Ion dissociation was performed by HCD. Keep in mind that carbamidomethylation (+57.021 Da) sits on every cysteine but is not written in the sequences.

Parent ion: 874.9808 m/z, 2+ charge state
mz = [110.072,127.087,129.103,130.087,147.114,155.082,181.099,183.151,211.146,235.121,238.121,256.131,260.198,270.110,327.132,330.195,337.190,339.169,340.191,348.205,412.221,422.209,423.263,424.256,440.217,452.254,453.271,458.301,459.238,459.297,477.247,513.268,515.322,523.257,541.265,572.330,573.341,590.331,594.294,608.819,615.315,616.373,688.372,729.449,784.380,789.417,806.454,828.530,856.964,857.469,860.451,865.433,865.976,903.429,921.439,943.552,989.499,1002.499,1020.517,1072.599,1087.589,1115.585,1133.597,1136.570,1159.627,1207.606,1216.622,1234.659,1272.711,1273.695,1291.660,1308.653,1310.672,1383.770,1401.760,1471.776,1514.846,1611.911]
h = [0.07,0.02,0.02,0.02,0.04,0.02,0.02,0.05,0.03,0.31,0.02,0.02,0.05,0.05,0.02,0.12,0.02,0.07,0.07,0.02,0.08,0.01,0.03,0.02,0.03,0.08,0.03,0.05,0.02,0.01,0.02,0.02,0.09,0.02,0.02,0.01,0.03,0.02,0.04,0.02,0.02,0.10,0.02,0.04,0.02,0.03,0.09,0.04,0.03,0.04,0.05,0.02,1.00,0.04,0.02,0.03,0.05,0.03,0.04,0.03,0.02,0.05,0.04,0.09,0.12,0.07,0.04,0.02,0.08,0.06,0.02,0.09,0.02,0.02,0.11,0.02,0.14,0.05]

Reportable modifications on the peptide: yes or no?
No, nothing to report.

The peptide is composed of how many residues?
Length: 16 residues.

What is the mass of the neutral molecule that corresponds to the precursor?
Neutral mass = 2 × (m/z − 1.00728) = 1747.947 Da.

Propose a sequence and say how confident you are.
HPIEISEDVITGPTIK, probability 0.99

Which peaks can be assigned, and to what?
[(147.11, "y1"), (260.20, "y2"), (458.30, "y4"), (515.32, "y5"), (616.37, "y6"), (729.45, "y7"), (828.53, "y8"), (943.55, "y9"), (1072.60, "y10"), (1159.63, "y11"), (1272.71, "y12"), (1401.76, "y13"), (1514.85, "y14"), (1611.91, "y15"), (806.45, "y15++"), (235.12, "b2"), (348.21, "b3"), (477.25, "b4"), (590.33, "b5"), (921.44, "b8"), (1020.52, "b9"), (1133.60, "b10"), (1291.66, "b12"), (129.10, "y1-H2O"), (130.09, "y1-NH3"), (330.20, "b3-H2O"), (459.24, "b4-H2O"), (572.33, "b5-H2O"), (903.43, "b8-H2O"), (1002.50, "b9-H2O"), (1115.59, "b10-H2O"), (1216.62, "b11-H2O"), (608.82, "b11-H2O++"), (865.98, "precursor-H2O++"), (127.09, "internal-GP-CO"), (155.08, "internal-GP"), (183.15, "internal-PI-CO"), (211.15, "internal-PI"), (238.12, "internal-TGP-H2O"), (256.13, "internal-TGP"), (340.19, "internal-PIE"), (453.27, "internal-PIEI"), (110.07, "immonium H")]